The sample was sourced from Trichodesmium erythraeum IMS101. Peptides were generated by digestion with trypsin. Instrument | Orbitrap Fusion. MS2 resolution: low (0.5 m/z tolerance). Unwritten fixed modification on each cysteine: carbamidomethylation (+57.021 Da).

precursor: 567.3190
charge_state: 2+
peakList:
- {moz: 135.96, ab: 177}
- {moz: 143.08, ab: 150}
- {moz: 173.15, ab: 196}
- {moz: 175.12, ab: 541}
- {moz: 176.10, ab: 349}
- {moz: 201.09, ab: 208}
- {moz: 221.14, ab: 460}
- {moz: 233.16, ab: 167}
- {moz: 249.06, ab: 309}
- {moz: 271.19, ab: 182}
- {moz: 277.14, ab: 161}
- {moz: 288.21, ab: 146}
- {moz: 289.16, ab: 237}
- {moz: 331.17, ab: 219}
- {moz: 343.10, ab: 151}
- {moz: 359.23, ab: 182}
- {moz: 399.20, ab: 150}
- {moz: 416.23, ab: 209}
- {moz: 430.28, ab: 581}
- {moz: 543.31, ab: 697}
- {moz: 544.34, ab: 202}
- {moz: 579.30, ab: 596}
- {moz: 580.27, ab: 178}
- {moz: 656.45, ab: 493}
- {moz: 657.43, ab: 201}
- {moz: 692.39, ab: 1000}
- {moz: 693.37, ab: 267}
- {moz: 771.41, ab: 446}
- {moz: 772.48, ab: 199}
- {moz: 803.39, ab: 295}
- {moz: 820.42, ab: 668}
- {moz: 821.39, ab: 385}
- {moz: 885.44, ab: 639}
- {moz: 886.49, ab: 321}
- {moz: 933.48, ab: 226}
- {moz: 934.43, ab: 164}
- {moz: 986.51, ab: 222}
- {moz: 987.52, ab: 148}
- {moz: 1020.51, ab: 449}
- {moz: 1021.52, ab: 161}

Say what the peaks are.
175.12: y1
288.21: y2
359.23: y3
430.28: y4
543.31: y5
656.45: y6
771.41: y7
885.44: y8
986.51: y9
249.06: b2
271.19: y2-NH3
221.14: a2
544.34: y5 isotope
657.43: y6 isotope
772.48: y7 isotope
886.49: y8 isotope
987.52: y9 isotope

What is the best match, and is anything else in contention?
  FTNDLIAAIR (prob. 99%)

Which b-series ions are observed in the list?
b2.

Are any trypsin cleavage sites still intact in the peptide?
No.

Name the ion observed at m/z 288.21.
The peak at m/z 288.21 is y2: the last 2 residues (IR), charge 1+.

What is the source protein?
Chromosomal replication initiator protein DnaA (dnaA, Q11AE3), residues 193 to 202.